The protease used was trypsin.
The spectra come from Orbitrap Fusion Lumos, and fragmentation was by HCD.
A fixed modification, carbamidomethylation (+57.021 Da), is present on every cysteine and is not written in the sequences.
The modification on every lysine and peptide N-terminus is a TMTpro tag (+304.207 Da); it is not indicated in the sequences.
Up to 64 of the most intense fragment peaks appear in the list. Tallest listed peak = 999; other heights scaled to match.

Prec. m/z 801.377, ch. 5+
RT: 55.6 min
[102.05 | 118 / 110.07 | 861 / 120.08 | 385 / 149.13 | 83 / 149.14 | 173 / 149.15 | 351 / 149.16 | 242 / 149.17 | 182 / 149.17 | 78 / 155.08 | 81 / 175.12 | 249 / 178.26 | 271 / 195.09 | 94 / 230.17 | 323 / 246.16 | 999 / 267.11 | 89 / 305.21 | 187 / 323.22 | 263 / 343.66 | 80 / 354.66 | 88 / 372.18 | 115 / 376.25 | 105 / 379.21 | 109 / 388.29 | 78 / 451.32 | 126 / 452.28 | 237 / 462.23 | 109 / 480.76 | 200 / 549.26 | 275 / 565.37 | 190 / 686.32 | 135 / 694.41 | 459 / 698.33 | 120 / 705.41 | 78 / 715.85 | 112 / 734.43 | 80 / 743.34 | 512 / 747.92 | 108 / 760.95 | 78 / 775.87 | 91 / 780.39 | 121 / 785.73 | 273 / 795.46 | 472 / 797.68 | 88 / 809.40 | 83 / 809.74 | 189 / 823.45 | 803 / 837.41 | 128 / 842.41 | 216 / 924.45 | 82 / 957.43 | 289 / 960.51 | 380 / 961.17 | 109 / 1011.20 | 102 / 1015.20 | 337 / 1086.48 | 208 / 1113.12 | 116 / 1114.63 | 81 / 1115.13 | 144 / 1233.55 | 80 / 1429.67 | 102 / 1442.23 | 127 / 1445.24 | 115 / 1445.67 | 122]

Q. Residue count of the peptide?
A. 34 residues in total.

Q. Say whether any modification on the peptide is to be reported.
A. No modification to report.

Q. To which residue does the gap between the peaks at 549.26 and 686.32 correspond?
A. The observed gap, 137.06, agrees with the residue mass of histidine (H), 137.06.

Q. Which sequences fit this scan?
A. FLEEHPGGEEVLREQAGGDATENFEDVGHSTDAR
Probability: 99%

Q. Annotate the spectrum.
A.
102.05: imm. E
110.07: imm. H
120.08: imm. F
155.08: int PG
175.12: y1
195.09: int GH
246.16: y2
267.11: int EH
305.21: intact tag
343.66: y6^2
372.18: y7^2
452.28: b1
462.23: y4
480.76: b5^2
549.26: y5
565.37: b2
686.32: y6
694.41: b3
743.34: y7
785.73: b19^3
795.46: a4
809.40: b20^3
809.74: b20^3 isotope
823.45: b4
842.41: y8
957.43: y9
960.51: b5
1086.48: y10
1233.55: y11

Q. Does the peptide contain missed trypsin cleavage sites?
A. 1 left uncut: after R13.

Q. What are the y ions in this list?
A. y1, y2, y4, y5, y6, y7, y8, y9, y10 and y11.